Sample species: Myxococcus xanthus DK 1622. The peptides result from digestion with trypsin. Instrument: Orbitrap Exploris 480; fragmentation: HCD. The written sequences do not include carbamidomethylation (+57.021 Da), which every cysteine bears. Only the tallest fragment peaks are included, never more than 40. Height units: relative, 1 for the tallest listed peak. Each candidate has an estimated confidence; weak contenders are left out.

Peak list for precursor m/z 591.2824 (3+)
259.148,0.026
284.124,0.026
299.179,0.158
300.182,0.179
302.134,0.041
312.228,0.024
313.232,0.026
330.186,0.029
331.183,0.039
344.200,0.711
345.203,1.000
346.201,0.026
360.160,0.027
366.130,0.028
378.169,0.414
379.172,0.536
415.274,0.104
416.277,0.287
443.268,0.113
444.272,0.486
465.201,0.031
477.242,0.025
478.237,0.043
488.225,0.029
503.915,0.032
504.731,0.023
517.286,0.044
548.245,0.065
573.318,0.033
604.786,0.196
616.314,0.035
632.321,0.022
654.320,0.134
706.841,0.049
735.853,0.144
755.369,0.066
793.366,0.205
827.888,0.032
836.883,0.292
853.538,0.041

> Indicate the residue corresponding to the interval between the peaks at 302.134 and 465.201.
Gap 163.067: tyrosine (Y), residue mass 163.063.

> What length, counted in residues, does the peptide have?
15 residues.

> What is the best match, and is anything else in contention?
VSDYVLSNFDDGERR - firm

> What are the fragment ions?
y4 517.286
y4^2+ 259.148
y5 632.321
y8^2+ 504.731
y9^2+ 548.245
y10^2+ 604.786
y11^2+ 654.320
y12^2+ 735.853
y13^2+ 793.366
y14^2+ 836.883
b3 302.134
b4 465.201
y14-H2O^2+ 827.888
b3-H2O 284.124
internal SDY 366.130
internal DYV 378.169

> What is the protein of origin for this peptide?
Peptidyl-tRNA hydrolase (pth, Q1D292), residues 145 to 159.

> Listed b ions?
b3 and b4.

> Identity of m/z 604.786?
At m/z 604.786: y10^2+, corresponding to the last 10 residues (LSNFDDGERR), charge 2+.

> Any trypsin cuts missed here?
The number of missed sites is 1: after R14.